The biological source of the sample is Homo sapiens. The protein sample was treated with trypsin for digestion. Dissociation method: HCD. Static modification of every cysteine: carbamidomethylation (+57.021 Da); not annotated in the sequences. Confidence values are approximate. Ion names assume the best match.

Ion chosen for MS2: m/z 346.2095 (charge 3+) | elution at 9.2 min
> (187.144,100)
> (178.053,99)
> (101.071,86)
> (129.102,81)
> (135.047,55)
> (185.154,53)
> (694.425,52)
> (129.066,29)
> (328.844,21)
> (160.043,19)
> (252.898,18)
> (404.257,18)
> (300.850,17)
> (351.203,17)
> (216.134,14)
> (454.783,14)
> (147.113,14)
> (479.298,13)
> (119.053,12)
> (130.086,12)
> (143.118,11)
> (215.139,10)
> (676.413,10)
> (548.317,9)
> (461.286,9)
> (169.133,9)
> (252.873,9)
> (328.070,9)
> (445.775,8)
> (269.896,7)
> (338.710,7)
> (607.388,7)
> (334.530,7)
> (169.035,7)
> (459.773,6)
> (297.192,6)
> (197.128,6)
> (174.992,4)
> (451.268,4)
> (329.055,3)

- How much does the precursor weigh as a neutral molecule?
  Result 1035.607 Da; calc: (m/z − 1.00728) × 3.

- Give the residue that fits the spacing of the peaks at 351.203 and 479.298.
  The step is 128.095; lysine (K) has residue mass 128.095 and matches it.

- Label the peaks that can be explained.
  a2 101.071, b2 129.066, y1-H2O 129.102, y1-NH3 130.086, y1 147.113, y6-H2O++ 338.710, y3 351.203, y7++ 404.257, y8-H2O++ 445.775, y8++ 454.783, y4-H2O 461.286, y4 479.298, y5 607.388, y6-H2O 676.413, y6 694.425

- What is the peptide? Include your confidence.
  GATISKKGFK
Confidence: 0.99
Competing matches: nothing close

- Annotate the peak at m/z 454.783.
  m/z 454.783 is identified as y8++, representing the last 8 residues (TISKKGFK), charge 2+.

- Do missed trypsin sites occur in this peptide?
  The peptide has 2, after K6 and K7.